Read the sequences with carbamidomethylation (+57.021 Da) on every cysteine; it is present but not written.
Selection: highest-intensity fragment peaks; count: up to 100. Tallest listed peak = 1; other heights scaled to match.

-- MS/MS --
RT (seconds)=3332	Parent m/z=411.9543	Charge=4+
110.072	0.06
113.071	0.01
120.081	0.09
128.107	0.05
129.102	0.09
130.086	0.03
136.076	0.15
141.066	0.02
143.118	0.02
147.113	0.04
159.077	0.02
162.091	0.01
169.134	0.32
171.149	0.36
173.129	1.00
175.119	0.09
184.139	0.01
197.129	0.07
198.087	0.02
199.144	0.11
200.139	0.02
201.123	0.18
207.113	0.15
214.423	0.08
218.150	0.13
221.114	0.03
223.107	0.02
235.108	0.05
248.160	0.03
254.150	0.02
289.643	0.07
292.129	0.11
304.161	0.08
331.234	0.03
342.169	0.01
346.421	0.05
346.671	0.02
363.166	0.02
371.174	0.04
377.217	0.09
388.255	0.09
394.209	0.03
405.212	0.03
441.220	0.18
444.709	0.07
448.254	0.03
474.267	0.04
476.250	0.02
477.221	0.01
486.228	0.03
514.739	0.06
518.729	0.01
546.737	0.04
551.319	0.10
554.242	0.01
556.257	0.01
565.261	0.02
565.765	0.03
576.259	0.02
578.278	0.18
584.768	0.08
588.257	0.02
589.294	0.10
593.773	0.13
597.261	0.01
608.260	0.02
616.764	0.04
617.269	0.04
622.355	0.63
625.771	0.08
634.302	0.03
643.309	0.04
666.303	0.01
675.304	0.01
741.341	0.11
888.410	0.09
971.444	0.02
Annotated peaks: nothing assigned
Sequence: no peptide assigned
Neutral mass: 1643.788 Da

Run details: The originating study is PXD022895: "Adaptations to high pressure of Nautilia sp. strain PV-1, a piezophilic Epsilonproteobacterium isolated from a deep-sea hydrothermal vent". Organism: Nautilia sp. PV-1. Sample details: strain: PV-1; material: cells; genome: NZ_CP026530. The proteins were cleaved with trypsin. Source instrument: Q Exactive HF.